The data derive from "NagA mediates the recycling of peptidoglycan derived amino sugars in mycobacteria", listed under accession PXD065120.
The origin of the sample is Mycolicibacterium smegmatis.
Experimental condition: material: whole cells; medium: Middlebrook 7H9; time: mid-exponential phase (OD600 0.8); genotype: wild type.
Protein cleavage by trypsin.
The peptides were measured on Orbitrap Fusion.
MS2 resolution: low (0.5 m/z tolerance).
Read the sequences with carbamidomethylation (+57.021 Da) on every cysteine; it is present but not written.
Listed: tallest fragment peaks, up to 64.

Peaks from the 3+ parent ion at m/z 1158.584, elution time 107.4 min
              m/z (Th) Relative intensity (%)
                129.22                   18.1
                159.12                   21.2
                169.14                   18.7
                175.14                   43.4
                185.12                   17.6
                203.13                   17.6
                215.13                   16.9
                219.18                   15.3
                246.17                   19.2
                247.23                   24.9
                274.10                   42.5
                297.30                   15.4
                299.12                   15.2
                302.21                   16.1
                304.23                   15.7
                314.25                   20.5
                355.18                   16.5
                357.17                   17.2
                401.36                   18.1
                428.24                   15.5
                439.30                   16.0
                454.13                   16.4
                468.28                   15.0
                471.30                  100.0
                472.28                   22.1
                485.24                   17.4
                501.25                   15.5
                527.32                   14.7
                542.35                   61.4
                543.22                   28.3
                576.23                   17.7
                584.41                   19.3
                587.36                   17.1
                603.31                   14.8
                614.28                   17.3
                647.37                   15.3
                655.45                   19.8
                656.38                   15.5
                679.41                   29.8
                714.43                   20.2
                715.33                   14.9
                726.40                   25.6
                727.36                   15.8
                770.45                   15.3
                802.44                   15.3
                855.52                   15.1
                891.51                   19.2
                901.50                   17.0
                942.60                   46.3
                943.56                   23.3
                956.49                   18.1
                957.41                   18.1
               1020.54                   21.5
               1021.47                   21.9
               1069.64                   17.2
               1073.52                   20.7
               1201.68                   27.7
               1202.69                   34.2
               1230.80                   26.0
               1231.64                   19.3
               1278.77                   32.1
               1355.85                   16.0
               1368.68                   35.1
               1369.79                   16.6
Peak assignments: 175.14 (y1) | 246.17 (y2) | 159.12 (y3++) | 471.30 (y5) | 542.35 (y6) | 655.45 (y7) | 726.40 (y8) | 855.52 (y9) | 428.24 (y9++) | 942.60 (y10) | 1073.52 (y11) | 1201.68 (y13) | 714.43 (y15++) | 247.23 (b2) | 603.31 (b6-H2O) | 802.44 (b9-H2O) | 901.50 (b10-H2O) | 219.18 (a2) | 891.51 (a10) | 472.28 (y5 M+1) | 543.22 (y6 M+1) | 727.36 (y8 M+1) | 943.56 (y10 M+1)
Possible identities:
1) VFATMAAAGVPMTHFGVGTAELLGAMSEALAPGAAR 90%
PTMs: none
Molecular formula: C153H245N41O45S3
Theoretical neutral mass: 3472.7305 Da
Intensity explained: 44%
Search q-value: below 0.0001
Measured neutral mass: 3472.730 Da
Residues the ladder does not order: V1-F2, A3-E21, G24-A25, P32-G33